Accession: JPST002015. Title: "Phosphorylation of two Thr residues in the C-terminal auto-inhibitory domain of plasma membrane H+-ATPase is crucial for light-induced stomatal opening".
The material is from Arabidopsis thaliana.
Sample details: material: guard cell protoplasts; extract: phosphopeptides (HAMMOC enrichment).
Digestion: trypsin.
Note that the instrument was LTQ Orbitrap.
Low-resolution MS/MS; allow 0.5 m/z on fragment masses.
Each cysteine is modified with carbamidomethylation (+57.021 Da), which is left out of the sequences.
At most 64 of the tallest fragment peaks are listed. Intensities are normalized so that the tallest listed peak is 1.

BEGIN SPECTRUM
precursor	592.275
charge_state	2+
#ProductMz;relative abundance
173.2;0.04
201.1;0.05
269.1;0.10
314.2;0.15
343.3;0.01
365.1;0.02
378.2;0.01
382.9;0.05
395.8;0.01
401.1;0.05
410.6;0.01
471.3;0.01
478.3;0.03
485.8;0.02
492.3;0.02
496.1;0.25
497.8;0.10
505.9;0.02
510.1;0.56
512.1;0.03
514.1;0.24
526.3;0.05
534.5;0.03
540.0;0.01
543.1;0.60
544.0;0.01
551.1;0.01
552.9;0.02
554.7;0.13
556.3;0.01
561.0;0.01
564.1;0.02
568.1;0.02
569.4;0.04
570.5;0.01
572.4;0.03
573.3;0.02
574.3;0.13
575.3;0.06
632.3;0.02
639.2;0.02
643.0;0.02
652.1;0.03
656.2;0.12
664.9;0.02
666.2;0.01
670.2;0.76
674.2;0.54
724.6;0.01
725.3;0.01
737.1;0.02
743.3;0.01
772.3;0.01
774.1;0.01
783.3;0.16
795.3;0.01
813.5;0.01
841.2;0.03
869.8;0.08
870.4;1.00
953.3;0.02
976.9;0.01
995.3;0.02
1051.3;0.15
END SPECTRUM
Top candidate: SLISICS[Phospho]PLGG [near certain, 99%]
Modified residues: phosphorylation on S7
Chemical formula: C47H83N12O19PS
Theoretical neutral mass: 1182.5356 Da
Share of listed intensity explained: 78%
Bond coverage: 7 of 10
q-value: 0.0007
Taxon: Arabidopsis thaliana
Neutral mass: 1182.535 Da
Order not shown by the fragments: S1-L2, P8-L9
Matched peaks: a2 173.2; b2 201.1; b3 314.2; b4 401.1; b5-H2O 496.1; y5 510.1; b5 514.1; precursor-H3PO4++ 543.1; y6-H2O 652.1; b6-H2O 656.2; y6 670.2; b6 674.2; b7-H3PO4 743.3; y8-H3PO4 772.3; y7 783.3; b7 841.2; y8 870.4; b9-H3PO4 953.3; b9 1051.3